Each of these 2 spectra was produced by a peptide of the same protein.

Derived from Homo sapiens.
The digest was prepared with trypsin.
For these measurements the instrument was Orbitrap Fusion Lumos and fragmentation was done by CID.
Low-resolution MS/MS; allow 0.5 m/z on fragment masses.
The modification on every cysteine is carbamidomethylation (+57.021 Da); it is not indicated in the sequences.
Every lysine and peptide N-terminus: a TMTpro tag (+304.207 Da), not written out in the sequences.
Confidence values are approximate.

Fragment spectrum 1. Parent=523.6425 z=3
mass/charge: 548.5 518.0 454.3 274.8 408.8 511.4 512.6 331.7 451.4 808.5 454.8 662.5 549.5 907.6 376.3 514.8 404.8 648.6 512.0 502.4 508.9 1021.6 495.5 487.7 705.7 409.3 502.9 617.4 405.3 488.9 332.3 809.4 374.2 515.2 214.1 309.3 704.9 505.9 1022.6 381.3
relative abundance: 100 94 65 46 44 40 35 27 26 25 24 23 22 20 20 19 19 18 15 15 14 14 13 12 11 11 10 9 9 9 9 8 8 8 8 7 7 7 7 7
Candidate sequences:
#1 MIVCVNPK (99%)
Peak identities: y2++ (274.8) | y3++ (331.7) | y4++ (381.3) | b4++ (404.8) | y1 (451.4) | b5++ (454.3) | b6-H2O++ or y6-NH3++ (502.4) | prec-H2O+++ (518.0) | y2 (548.5) | b3 (648.6) | y3 (662.5) | b4 (808.5) | b4 iso1 (809.4) | b5 (907.6) | b6 (1021.6) | b6 iso1 (1022.6)

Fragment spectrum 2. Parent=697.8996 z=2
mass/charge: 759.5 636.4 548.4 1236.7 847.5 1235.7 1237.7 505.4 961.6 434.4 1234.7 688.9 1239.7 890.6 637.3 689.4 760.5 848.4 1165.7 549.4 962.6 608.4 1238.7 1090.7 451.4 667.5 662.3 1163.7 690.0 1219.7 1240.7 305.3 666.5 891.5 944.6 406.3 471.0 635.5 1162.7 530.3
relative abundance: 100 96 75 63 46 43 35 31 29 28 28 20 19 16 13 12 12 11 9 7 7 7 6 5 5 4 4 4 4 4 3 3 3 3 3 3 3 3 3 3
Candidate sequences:
#1 EAMPNPK (99%)
Peak identities: a1 (406.3) | b1 (434.4) | y1 (451.4) | b2 (505.4) | y2-H2O (530.3) | y2 (548.4) | y2 iso1 (549.4) | a3 (608.4) | b3 (636.4) | b3 iso1 (637.3) | prec-H2O++ (688.9) | y4 (759.5) | y4 iso1 (760.5) | b5 (847.5) | b5 iso1 (848.4) | y5 (890.6) | y5 iso1 (891.5) | y6 (961.6) | y6 iso1 (962.6)

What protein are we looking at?
Kinesin-like protein KIF23 (KIF23, Q02241).

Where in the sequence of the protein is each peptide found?
EAMPNPK (177-183), MIVCVNPK (409-416).

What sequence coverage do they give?
15 out of 960 residues (2%).